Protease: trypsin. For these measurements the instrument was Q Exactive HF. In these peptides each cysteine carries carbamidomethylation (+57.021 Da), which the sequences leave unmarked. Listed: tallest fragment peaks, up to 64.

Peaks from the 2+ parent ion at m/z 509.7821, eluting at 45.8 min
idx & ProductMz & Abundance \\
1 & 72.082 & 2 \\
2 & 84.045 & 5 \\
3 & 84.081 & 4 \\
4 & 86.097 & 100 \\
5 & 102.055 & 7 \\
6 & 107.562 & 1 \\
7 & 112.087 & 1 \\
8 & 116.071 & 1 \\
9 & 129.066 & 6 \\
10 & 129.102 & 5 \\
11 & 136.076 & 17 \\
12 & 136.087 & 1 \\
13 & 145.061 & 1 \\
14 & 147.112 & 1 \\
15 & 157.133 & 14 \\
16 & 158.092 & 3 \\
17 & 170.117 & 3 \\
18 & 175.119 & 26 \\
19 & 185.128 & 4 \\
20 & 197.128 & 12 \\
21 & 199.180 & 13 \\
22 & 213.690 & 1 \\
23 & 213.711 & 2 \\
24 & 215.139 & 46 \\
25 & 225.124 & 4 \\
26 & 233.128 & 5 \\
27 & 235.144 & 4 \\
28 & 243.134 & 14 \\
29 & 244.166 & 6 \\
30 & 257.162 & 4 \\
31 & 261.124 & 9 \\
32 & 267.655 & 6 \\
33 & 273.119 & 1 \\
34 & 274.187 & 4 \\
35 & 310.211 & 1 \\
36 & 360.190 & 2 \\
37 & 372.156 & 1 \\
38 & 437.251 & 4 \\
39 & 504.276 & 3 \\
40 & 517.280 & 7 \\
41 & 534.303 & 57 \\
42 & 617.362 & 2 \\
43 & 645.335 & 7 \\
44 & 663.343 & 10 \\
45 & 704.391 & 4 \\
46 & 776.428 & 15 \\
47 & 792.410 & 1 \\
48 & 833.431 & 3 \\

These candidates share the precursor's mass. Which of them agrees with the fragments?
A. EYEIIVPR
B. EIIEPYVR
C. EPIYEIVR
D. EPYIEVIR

EIIEPYVR, labeled B. Matched ions (b and y): 1 for A, 8 for B, 2 for C and 1 for D.

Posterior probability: 0.99
Labelled peaks: [(72.082, "immonium V"), (84.045, "immonium E-H2O"), (86.097, "immonium L/I"), (102.055, "a1"), (112.087, "immonium R-NH3"), (136.076, "immonium Y"), (158.092, "y1-NH3"), (175.119, "y1"), (215.139, "a2"), (225.124, "b2-H2O"), (233.128, "int(PY-CO)"), (243.134, "b2"), (257.162, "y2-NH3"), (261.124, "int(PY)"), (267.655, "y4++"), (274.187, "y2"), (360.190, "int(PYV)"), (437.251, "y3"), (517.280, "y4-NH3"), (534.303, "y4"), (645.335, "y5-H2O"), (663.343, "y5"), (776.428, "y6")]